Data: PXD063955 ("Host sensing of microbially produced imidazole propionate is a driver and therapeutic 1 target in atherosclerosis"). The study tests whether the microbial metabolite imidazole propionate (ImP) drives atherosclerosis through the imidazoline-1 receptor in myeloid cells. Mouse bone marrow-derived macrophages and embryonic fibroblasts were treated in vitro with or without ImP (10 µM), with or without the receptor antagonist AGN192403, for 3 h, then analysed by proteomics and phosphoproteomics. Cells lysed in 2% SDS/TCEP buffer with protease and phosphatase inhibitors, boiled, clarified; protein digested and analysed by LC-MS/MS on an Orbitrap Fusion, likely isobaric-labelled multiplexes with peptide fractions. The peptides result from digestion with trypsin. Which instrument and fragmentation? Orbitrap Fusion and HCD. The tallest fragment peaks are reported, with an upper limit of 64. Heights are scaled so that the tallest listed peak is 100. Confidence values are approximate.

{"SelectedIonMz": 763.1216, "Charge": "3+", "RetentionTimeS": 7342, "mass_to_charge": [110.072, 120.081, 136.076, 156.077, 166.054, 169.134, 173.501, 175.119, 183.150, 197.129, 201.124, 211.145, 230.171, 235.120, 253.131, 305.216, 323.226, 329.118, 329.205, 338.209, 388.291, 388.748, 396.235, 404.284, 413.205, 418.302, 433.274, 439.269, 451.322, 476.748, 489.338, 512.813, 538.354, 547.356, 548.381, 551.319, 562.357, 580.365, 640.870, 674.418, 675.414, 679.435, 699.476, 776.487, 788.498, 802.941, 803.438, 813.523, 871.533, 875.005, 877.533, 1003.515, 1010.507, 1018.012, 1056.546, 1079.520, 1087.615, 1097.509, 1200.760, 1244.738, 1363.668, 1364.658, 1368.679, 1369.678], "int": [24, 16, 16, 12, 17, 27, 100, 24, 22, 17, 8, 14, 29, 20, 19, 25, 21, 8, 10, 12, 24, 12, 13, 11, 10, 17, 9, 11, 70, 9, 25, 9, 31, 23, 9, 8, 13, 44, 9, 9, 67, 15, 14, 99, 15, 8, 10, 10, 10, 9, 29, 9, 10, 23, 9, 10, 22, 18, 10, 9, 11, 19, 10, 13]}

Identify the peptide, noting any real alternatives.
NK[+304.2071]QPVTDPLLTPVEK[+304.2071], 99%

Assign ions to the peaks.
305.22 [whole tag], 329.21 [b3-18^2], 338.21 [b3^2], 388.75 [y4^2], 413.21 [PVTD internal], 439.27 [y5^2], 451.32 [y1], 547.36 [b2], 562.36 [y2-18], 580.37 [y2], 640.87 [b9-17^2], 675.41 [b3], 679.44 [y3], 776.49 [y4], 871.53 [b5], 877.53 [y5], 1087.62 [b7], 1200.76 [y8]

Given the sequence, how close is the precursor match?
The calculated m/z equals 763.1221; accordingly, the error equals -0.6 ppm.

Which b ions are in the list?
b2, b3, b5 and b7.

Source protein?
U3 small nucleolar RNA-associated protein 14 homolog A (Utp14a, Q640M1), residues 195 to 209.